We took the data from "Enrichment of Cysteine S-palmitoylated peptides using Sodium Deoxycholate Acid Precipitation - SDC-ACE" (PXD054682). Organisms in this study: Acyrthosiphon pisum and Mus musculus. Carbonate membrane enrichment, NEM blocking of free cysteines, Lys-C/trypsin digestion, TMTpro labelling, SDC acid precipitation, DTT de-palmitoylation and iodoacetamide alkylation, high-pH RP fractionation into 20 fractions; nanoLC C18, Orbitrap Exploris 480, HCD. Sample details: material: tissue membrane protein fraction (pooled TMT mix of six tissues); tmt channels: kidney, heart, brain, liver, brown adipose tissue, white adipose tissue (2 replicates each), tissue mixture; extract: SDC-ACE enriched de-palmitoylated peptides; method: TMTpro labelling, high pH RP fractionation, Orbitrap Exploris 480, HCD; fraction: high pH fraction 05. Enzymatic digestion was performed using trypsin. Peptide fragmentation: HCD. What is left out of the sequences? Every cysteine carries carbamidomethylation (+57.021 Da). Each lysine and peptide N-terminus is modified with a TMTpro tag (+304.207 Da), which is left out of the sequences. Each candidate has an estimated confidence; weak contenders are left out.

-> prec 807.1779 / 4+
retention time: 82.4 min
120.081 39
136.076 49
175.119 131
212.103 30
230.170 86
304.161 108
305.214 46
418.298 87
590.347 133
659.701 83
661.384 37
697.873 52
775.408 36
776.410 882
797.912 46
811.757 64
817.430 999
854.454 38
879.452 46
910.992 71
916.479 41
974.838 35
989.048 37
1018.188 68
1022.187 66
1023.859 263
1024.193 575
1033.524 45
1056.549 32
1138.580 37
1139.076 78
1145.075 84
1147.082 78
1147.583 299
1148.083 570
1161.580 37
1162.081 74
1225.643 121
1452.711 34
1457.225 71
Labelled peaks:
175.12,y1
304.16,y2
697.87,y8++
797.91,y10++
854.45,y11++
910.99,y12++
989.05,y13++
659.70,y13+++
1225.64,y17++
817.43,y17+++
879.45,y19+++
418.30,b1
590.35,b3
661.38,b4
776.41,b5
916.48,b14++
212.10,internal-PN
120.08,imm. F
305.21,whole tag
Best hit: LGDADPNFDRLIAECQQLKEER
Confidence in the match: almost certain
Modifications: only the fixed ones | Chemical formula: C126[13C]14H227N35[15N]4O45S | Intensity explained: 53% | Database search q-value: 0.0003 | Protein match: Serine/threonine-protein kinase SIK3 (Sik3, Q6P4S6) | Organism: Mus musculus | Precursor neutral mass: 3224.682 Da